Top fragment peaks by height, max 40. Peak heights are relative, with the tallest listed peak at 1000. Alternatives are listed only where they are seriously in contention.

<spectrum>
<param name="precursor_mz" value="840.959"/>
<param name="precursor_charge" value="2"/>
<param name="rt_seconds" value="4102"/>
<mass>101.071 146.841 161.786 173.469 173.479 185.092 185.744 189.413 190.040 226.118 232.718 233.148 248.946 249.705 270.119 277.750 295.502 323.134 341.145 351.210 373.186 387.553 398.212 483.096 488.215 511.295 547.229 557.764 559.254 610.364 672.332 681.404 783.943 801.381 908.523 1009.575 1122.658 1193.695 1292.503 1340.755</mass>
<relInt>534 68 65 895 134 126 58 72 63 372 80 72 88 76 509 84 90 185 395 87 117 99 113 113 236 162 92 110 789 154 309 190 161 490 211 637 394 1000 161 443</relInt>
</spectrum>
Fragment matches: 101.071 = imm. Q, 185.092 = a(2), 226.118 = int PQ, 270.119 = y(2), 323.134 = b(3)-H2O, 341.145 = b(3), 373.186 = int PQF, 398.212 = y(3), 488.215 = b(4), 511.295 = y(4), 559.254 = b(5), 610.364 = y(5), 672.332 = b(6), 681.404 = y(6), 908.523 = y(8), 1009.575 = y(9), 1122.658 = y(10), 1193.695 = y(11), 1340.755 = y(12)
Best hit: DPQFALTNIAVLKHN
Match probability: 99%
Mods: none
Calculated monoisotopic mass: 1679.8995 Da
Explained intensity: 69%
Backbone bonds with an ion: 10 of 14
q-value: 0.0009
Protein: HLA class II histocompatibility antigen, DQ alpha 1 chain (HLA-DQA1, P01909)
Location: 80-94
Protein's organism: Homo sapiens
Observed mass: 1679.903 Da

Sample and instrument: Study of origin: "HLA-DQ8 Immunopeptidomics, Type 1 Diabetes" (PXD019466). The biological source of the sample is Homo sapiens. Peptides presented by HLA-DQ8 were immunopurified from one EBV-transformed B lymphoblastoid cell line to identify linear, spliced and modified peptides. The design is a single sample split into HPLC fractions, with no comparison between conditions. Cells lysed, HLA-DQ purified with anti-DQ antibody (SPV-L3), peptides eluted with acetic acid, RP-HPLC fractionated, concatenated fractions analysed by nanoLC on Orbitrap Fusion, data-dependent acquisition. Sample conditions: material: B lymphoblastoid cells (EBV-transformed), HLA-DQ8 immunopurified peptides; extract: anti-HLA-DQ immunoaffinity, acid elution. Sample preparation did not include digestion with a protease. Acquisition was done on Orbitrap Fusion.